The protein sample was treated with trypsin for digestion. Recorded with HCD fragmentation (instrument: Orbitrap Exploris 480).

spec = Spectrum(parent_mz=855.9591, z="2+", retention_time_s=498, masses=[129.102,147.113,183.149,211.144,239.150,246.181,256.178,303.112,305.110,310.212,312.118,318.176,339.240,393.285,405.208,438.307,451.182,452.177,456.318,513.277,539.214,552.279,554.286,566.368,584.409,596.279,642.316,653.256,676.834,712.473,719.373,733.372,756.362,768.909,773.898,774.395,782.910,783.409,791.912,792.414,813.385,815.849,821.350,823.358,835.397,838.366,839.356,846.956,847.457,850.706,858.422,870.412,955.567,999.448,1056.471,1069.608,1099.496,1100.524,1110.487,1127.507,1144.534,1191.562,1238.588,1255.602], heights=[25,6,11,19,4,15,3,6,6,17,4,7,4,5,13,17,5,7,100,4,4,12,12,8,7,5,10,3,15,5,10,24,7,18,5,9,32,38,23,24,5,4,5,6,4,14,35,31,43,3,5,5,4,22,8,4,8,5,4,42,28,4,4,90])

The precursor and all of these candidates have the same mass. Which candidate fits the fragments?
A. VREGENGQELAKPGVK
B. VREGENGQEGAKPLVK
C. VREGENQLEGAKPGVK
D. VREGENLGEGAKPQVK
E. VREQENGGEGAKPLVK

Option: E; peptide: VREQENGGEGAKPLVK. Matched ions (b and y): 8 for A, 14 for B, 6 for C, 5 for D and 19 for E.

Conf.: 0.99
Annotated peaks:
m/z 129.10: y1-18
m/z 147.11: y1
m/z 183.15: int PL-28
m/z 211.14: int PL
m/z 239.15: b2-17
m/z 246.18: y2
m/z 256.18: b2
m/z 310.21: int PLV
m/z 339.24: int KPL
m/z 438.31: y4-18
m/z 456.32: y4
m/z 513.28: b4
m/z 584.41: y5
m/z 642.32: b5
m/z 676.83: b13(2+)
m/z 712.47: y7
m/z 719.37: y14-18(2+)
m/z 733.37: b14(2+)
m/z 756.36: b6
m/z 773.90: b15-18(2+)
m/z 774.40: b15-17(2+)
m/z 782.91: b15(2+)
m/z 783.41: b15(2+) isotope
m/z 813.39: b7
m/z 846.96: prec-18(2+)
m/z 847.46: prec-18(2+) isotope
m/z 870.41: b8
m/z 999.45: b9
m/z 1056.47: b10
m/z 1069.61: y11
m/z 1110.49: b11-17
m/z 1127.51: b11
m/z 1238.59: b12-17
m/z 1255.60: b12